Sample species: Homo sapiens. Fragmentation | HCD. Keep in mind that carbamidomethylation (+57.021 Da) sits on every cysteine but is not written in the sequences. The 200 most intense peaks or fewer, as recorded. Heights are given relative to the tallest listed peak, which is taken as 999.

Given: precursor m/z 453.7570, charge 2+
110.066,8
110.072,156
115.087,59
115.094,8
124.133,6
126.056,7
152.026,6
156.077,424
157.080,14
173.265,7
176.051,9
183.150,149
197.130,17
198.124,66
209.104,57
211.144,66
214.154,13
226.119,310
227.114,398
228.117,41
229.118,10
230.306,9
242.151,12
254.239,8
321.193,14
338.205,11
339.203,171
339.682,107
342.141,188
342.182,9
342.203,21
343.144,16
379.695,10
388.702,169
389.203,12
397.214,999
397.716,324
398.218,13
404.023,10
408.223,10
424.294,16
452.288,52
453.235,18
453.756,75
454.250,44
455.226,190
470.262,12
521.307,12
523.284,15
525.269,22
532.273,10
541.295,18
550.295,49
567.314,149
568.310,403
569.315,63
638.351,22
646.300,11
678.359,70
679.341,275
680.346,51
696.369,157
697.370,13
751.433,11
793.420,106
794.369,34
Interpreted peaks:
156.077: y1
227.114: y2
342.141: y3
568.310: y5
696.369: y6
793.420: y7
397.214: y7(2+)
211.144: b2
339.203: b3
751.433: b7
209.104: y2-H2O
550.295: y5-H2O
678.359: y6-H2O
679.341: y6-NH3
339.682: y6-H2O(2+)
388.702: y7-NH3(2+)
321.193: b3-H2O
183.150: a2
453.756: precursor(2+)
198.124: int(PQ-CO)
214.154: int(QL-CO)
226.119: int(PQ)
229.118: int(ID)
242.151: int(QL)
342.203: int(LID)
452.288: int(PQLI)
470.262: int(QLID)
567.314: int(PQLID)
638.351: int(PQLIDA)
110.072: Imm-H
157.080: y1 13C
228.117: y2 13C
343.144: y3 13C
389.203: y7-NH3(2+) 13C
397.716: y7(2+) 13C
398.218: y7(2+) 13C2
569.315: y5 13C
680.346: y6-NH3 13C
697.370: y6 13C
Interpretation: LPQLIDAH
Probability correct: 99%
Precursor mass error: +2.6 ppm
Cleavages seen: 6 of 7
Source protein: Indoleamine 2,3-dioxygenase 2 (IDO2, Q6ZQW0)
Species: Homo sapiens
Precursor neutral mass: 905.499 Da